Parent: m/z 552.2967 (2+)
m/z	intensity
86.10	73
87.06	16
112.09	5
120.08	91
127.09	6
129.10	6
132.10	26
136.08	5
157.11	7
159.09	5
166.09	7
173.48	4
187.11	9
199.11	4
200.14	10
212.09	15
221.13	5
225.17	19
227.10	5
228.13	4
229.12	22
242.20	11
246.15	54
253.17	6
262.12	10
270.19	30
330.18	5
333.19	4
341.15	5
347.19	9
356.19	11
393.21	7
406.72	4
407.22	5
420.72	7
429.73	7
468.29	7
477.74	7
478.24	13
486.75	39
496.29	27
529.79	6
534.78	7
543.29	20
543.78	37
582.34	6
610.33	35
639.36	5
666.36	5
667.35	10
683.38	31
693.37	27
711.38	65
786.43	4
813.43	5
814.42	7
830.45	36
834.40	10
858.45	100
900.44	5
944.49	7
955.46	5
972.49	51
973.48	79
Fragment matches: {"132.10": "y1+ +I", "246.15": "y2+ +N", "393.21": "y3+ +F", "834.40": "y7+", "270.19": "b2+ +RL", "496.29": "b4+ +PE", "610.33": "b5+ +N", "711.38": "b6+ +T", "356.19": "b6++", "858.45": "b7+ +F", "429.73": "b7++", "972.49": "b8+ +N", "486.75": "b8++", "228.13": "y2-H2O+", "229.12": "y2-NH3+", "253.17": "b2-NH3+", "693.37": "b6-H2O+", "347.19": "b6-H2O++", "420.72": "b7-H2O++", "955.46": "b8-NH3+", "477.74": "b8-H2O++", "478.24": "b8-NH3++", "242.20": "a2+", "468.29": "a4+", "582.34": "a5+", "683.38": "a6+", "830.45": "a7+", "944.49": "a8+", "543.29": "precursor-H2O++", "543.78": "precursor-NH3++", "199.11": "internal PE-CO", "227.10": "internal PE", "262.12": "internal FN", "341.15": "internal PEN", "86.10": "imm. L/I", "87.06": "imm. N", "112.09": "imm. R-NH3", "120.08": "imm. F"}
Leading candidate: RLPENTFNI (confidence 0.99)
Precursor error: +1.6 ppm
Protein: Probable E3 ubiquitin-protein ligase HERC6 (HERC6, Q8IVU3)
Protein positions: 578-586
Measured neutral mass: 1102.579 Da
Order not fixed by the main ion series: R1-L2, P3-E4

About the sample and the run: The sample analysed here came from Homo sapiens. The sample: run type: fraction series; strain: SK-N-MC expressing HLA-A*02:01; material: cells; health: Ewing sarcoma; treatment: interferon gamma; dose: 100 IU/mL; time: 24 h; extract: HLA class I peptides (bb7.2 immunoprecipitation); fraction: 2. Take into account that no protease digestion was applied to these peptides. The mass spectrometer used was Orbitrap Fusion, with HCD as the fragmentation method.